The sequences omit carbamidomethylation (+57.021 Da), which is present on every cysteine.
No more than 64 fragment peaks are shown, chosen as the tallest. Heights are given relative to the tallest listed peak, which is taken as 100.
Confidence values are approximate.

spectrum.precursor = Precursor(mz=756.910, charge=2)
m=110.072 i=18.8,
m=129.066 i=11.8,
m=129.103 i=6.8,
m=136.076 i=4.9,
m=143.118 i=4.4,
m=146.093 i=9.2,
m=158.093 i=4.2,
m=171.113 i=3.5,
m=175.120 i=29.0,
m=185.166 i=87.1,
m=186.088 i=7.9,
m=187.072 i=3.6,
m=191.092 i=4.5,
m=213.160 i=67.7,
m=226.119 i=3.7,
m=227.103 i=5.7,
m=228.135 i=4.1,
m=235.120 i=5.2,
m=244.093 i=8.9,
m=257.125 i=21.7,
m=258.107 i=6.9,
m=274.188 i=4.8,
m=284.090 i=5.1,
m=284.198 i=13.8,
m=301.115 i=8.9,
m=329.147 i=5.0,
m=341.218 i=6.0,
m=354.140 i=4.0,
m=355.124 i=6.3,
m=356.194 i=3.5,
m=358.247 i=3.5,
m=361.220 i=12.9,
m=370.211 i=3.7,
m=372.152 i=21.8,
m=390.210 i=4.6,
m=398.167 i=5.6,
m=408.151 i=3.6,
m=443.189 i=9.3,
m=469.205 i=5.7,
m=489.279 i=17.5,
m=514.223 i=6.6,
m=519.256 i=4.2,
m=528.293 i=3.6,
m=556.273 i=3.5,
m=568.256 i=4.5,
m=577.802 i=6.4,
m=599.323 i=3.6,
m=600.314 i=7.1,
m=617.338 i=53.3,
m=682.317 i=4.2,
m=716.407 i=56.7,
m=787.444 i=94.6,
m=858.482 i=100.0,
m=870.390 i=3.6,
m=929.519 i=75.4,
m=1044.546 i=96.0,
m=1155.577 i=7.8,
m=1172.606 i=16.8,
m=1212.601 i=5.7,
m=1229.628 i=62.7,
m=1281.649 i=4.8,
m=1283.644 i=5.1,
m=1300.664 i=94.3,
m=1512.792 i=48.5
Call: LVAGQDAAAVQQSVR
Conf.: 0.99
Next best: none
Modified residues: none | Monoisotopic mass: 1511.8056 Da | Share of listed intensity explained: 85% | Bond coverage: 13 of 14 | Protein: Succinyl-diaminopimelate desuccinylase (dapE2, A0ABY3YYW8) | Protein positions: 337-351 | Precursor neutral mass: 1511.805 Da | Order not fixed by the main ion series: L1-V2
Annotation: y8 at 858.48 | y10 at 1044.55 | y7 at 787.44 | y13 at 1300.66 | a2 at 185.17 | y9 at 929.52 | b2 at 213.16 | y12 at 1229.63 | y6 at 716.41 | y5 at 617.34 | y1 at 175.12 | AGQD internal at 372.15 | QQ internal at 257.13 | y4 at 489.28 | y11 at 1172.61 | b3 at 284.20 | y3 at 361.22 | AG internal at 129.07 | QD internal at 244.09 | GQD internal at 301.12 | GQ internal at 186.09 | y11-17 at 1155.58 | y5-17 at 600.31 | DAA internal at 258.11 | y11-18(2+) at 577.80 | b4 at 341.22 | y12-17 at 1212.60 | y13-17 at 1283.64 | DAAA internal at 329.15 | y2 at 274.19 | VA-28 internal at 143.12 | y1-17 at 158.09 | VQ internal at 228.14 | AAVQ internal at 370.21 | DA internal at 187.07 | y5-18 at 599.32 | VA internal at 171.11 | VQQ internal at 356.19

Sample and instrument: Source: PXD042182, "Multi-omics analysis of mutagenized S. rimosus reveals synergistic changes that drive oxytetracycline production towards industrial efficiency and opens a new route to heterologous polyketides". Material from Streptomyces rimosus subsp. rimosus was analysed. Conditions of this sample: material: cells. Digested with trypsin. Analysis was carried out on Q Exactive HF. Note that fragments of known charge are reported as if singly charged.